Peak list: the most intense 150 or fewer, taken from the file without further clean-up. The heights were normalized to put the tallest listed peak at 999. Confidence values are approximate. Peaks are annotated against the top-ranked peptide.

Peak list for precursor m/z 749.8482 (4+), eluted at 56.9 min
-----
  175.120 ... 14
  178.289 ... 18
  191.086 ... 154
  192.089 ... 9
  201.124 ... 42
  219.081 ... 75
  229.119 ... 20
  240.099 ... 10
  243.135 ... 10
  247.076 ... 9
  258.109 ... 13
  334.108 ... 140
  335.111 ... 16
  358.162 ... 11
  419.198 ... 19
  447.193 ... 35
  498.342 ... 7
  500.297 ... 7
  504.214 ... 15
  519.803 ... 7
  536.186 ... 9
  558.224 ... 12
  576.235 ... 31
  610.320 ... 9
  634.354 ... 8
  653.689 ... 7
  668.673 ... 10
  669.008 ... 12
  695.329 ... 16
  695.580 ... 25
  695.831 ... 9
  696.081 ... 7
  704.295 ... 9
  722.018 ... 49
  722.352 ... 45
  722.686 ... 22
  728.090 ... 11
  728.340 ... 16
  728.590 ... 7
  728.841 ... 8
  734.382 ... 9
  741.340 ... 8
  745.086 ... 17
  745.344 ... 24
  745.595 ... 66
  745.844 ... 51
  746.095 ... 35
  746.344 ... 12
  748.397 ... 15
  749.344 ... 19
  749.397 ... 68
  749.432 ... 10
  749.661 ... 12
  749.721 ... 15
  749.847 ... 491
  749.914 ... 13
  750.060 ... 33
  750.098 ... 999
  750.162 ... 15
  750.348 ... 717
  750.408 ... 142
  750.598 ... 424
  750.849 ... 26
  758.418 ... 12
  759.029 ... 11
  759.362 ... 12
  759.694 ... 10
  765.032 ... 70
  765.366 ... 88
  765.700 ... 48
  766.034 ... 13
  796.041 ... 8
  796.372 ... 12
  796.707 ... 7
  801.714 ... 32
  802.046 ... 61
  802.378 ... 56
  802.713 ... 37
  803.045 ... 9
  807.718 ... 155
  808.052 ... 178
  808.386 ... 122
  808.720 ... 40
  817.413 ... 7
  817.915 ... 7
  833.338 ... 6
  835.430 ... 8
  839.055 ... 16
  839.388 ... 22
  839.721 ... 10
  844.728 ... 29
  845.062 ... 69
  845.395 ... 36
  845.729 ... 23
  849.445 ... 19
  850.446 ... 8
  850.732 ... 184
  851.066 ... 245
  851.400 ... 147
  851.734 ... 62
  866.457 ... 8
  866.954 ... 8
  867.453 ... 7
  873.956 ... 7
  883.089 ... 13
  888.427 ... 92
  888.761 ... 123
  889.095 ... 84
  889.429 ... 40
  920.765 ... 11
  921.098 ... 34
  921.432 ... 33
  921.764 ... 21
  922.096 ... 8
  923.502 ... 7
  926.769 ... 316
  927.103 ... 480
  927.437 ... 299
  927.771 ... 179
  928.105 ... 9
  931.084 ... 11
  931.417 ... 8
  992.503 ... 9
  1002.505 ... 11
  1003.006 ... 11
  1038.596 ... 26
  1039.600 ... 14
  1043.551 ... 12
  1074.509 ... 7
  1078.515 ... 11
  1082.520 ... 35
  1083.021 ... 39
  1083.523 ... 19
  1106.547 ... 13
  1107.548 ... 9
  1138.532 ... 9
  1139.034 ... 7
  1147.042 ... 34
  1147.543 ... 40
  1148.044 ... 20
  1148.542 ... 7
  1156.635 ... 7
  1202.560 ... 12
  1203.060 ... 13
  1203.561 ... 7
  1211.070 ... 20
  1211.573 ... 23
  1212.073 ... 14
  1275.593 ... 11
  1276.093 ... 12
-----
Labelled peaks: 175.120: y1; 634.354: y5; 849.445: y7; 992.503: y8; 1106.547: y9; 610.320: y10++; 817.413: y13++; 873.956: y14++; 1002.505: y16++; 668.673: y16+++; 1082.520: y17++; 722.018: y17+++; 1147.042: y18++; 765.032: y18+++; 1211.070: y19++; 807.718: y19+++; 1275.593: y20++; 850.732: y20+++; 888.427: y21+++; 926.769: y22+++; 695.329: y22++++; 728.090: y23++++; 219.081: b2; 334.108: b3; 447.193: b4; 576.235: b5; 704.295: b6; 833.338: b7; 1138.532: y18-NH3++; 1202.560: y19-NH3++; 558.224: b5-H2O; 191.086: a2; 419.198: a4; 745.344: precursor-H2O++++; 745.595: precursor-NH3++++; 749.847: precursor++++; 201.124: int. DL-CO; 229.119: int. DL; 240.099: int. EQ-H2O; 243.135: int. LE; 247.076: int. MD; 258.109: int. EQ; 358.162: int. DLE; 192.089: a2 M+1; 335.111: b3 M+1; 669.008: y16+++ M+1; 695.580: y22++++ M+1; 695.831: y22++++ M+2; 696.081: y22++++ M+3; 722.352: y17+++ M+1; 722.686: y17+++ M+2; 728.340: y23++++ M+1; 728.590: y23++++ M+2; 728.841: y23++++ M+3; 745.844: precursor-NH3++++ M+1; 746.095: precursor-NH3++++ M+2; 746.344: precursor-NH3++++ M+3; 750.098: precursor++++ M+1; 750.348: precursor++++ M+2; 750.598: precursor++++ M+3; 765.366: y18+++ M+1; 765.700: y18+++ M+2; 766.034: y18+++ M+3; 808.052: y19+++ M+1; 808.386: y19+++ M+2; 808.720: y19+++ M+3; 817.915: y13++ M+1; 850.446: y7 M+1; 851.066: y20+++ M+1; 851.400: y20+++ M+2; 851.734: y20+++ M+3; 888.761: y21+++ M+1; 889.095: y21+++ M+2; 889.429: y21+++ M+3; 927.103: y22+++ M+1; 927.437: y22+++ M+2; 927.771: y22+++ M+3; 1003.006: y16++ M+1; 1083.021: y17++ M+1; 1083.523: y17++ M+2; 1107.548: y9 M+1; 1139.034: y18-NH3++ M+1; 1147.543: y18++ M+1; 1148.044: y18++ M+2; 1148.542: y18++ M+3; 1203.060: y19-NH3++ M+1; 1203.561: y19-NH3++ M+2; 1211.573: y19++ M+1; 1212.073: y19++ M+2; 1276.093: y20++ M+1
What it could be: {"SMDLEQEC[+57.0215]EQLREELNE[+14.0157]TNSE[+14.0157]TKR": "80%", "SMDLEQEC[+57.0215]EQLREELNE[+14.0157]TNSETK[+14.0157]R": "10%"}
Protein: DNA-directed RNA polymerase subunit beta' (rpoC, P0A8T8) | Position in protein: 191-214 | Observed mass: 2995.364 Da

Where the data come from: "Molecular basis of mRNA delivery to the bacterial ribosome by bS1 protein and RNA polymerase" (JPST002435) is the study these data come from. Biological source: Escherichia coli. Conditions of this sample: fraction: peptide SEC fraction 7. Proteins were cut into peptides with trypsin. MS/MS on Orbitrap Fusion Lumos, fragmentation by HCD.